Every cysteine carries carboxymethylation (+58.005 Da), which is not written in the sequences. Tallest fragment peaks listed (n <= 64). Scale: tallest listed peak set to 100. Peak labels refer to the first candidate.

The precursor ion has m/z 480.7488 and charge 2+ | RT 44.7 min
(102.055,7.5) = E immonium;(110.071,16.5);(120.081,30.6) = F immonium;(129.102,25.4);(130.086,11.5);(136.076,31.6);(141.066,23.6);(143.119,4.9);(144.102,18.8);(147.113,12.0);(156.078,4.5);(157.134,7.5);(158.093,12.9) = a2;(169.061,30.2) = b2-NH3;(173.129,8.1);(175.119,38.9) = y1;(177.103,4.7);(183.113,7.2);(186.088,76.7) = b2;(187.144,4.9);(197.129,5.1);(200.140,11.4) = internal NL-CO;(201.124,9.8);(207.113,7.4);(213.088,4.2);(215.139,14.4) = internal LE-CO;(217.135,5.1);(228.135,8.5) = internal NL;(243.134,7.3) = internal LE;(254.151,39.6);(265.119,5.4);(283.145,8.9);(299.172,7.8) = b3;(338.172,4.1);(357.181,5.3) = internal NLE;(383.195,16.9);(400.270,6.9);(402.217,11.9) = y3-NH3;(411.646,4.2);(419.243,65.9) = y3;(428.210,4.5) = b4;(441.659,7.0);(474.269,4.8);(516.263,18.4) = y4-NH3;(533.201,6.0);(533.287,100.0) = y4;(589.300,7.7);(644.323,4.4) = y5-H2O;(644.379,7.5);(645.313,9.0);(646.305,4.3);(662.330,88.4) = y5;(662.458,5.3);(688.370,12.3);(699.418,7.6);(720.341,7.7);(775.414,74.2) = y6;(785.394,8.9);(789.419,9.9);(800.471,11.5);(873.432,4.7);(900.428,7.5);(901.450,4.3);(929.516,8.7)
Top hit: ANLENPFR
Probability: 99%
Alternative assignments: -
Molecular formula: C42H65N13O13; Monoisotopic mass: 959.4825 Da; Precursor mass error: +0.6 ppm; Intensity explained: 59%; Bonds covered: 5 of 7; Measured neutral mass: 959.483 Da; Order taken from the database: A1-N2, P6-F7

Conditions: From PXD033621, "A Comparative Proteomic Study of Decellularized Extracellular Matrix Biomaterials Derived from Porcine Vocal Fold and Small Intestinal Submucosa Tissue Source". The sample was sourced from Sus scrofa. The sample: material: vocal fold; treatment: decellularized. The proteins had been digested by trypsin. Measured on Orbitrap Fusion.